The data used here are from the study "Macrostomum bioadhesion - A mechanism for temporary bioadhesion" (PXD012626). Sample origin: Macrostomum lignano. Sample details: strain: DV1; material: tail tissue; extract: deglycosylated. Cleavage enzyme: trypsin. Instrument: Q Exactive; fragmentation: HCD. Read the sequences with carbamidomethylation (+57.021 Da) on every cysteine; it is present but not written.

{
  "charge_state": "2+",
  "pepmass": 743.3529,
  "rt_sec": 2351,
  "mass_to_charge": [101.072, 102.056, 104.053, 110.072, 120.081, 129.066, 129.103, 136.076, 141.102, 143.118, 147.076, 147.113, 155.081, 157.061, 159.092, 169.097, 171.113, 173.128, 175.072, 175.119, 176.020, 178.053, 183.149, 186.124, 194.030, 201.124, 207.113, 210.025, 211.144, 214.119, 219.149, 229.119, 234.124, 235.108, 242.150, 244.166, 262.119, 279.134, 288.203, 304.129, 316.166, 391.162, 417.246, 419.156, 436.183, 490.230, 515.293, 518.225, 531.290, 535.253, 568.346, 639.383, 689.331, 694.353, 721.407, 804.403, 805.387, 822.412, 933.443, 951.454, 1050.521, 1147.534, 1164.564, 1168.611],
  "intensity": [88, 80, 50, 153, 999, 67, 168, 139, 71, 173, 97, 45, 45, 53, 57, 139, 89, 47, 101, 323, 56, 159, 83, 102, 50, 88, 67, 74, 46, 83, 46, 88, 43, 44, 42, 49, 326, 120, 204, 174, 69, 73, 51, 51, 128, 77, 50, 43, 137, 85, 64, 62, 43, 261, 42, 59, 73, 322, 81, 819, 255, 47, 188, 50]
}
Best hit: SSFNVEQYNELR
Chance of being right: 99%
Other contenders: none
PTMs: none
Theoretical neutral mass: 1484.6896 Da
Explained intensity: 72%
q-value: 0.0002
Stretches of unproven order: none
Annotation: 175.12: y(1); 288.20: y(2); 417.25: y(3); 531.29: y(4); 694.35: y(5); 822.41: y(6); 951.45: y(7); 1050.52: y(8); 1164.56: y(9); 175.07: b(2); 436.18: b(4); 535.25: b(5); 804.40: y(6)-H2O; 805.39: y(6)-NH3; 933.44: y(7)-H2O; 1147.53: y(9)-NH3; 157.06: b(2)-H2O; 304.13: b(3)-H2O; 419.16: b(4)-NH3; 518.23: b(5)-NH3; 147.08: a(2); 186.12: internal-NV-CO; 201.12: internal-VE-CO; 207.11: internal-SF-CO; 214.12: internal-NV; 229.12: internal-VE; 234.12: internal-FN-CO; 235.11: internal-SF; 262.12: internal-FN; 490.23: internal-FNVE; 101.07: immonium Q; 102.06: immonium E; 120.08: immonium F; 136.08: immonium Y